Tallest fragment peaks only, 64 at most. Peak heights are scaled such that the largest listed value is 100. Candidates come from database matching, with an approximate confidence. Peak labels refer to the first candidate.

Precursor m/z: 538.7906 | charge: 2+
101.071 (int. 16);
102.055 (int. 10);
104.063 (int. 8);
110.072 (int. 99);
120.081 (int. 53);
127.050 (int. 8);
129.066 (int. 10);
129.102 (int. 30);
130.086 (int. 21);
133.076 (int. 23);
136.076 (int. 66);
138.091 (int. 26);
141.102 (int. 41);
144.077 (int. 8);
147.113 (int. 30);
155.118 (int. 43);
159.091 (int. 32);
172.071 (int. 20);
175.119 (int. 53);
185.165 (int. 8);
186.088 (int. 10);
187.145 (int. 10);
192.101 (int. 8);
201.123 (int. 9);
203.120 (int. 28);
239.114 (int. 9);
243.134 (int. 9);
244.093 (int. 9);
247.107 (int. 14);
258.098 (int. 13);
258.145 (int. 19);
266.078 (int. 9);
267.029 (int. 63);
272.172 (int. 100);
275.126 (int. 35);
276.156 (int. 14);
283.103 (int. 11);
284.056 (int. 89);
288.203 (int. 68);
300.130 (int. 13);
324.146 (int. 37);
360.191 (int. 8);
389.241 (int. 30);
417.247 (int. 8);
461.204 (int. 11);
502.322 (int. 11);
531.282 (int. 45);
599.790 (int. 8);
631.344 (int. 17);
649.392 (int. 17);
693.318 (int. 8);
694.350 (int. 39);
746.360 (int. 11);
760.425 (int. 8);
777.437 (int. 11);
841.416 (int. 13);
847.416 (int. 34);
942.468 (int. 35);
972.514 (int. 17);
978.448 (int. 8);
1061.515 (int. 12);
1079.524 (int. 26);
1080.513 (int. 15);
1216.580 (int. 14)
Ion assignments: 147.113: y1 +K; 276.156: y2 +E; 389.241: y3 +L; 502.322: y4 +I; 649.392: y5 +F; 172.071: b2 +NG; 300.130: b3 +Q; 129.102: y1-18; 130.086: y1-17; 258.145: y2-18; 760.425: y6-17; 283.103: b3-17; 144.077: a2; 101.071: imm. Q; 102.055: imm. E; 120.081: imm. F
Leading candidate: NGQQFILEK
How sure: confident
Error: +0.4 ppm; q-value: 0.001; Organism: Danio rerio; Measured neutral mass: 1075.567 Da; Order taken from the database: N1-G2

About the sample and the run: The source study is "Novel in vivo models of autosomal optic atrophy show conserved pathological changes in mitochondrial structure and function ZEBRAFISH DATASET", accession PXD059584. Sample from Danio rerio. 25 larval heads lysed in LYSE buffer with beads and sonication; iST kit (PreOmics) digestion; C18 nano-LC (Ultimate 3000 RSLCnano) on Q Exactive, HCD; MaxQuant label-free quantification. Sample details: material: larval heads. enzyme=trypsin. For these measurements the instrument was Q Exactive. Charge deconvolution was applied to those fragments whose charge was readable.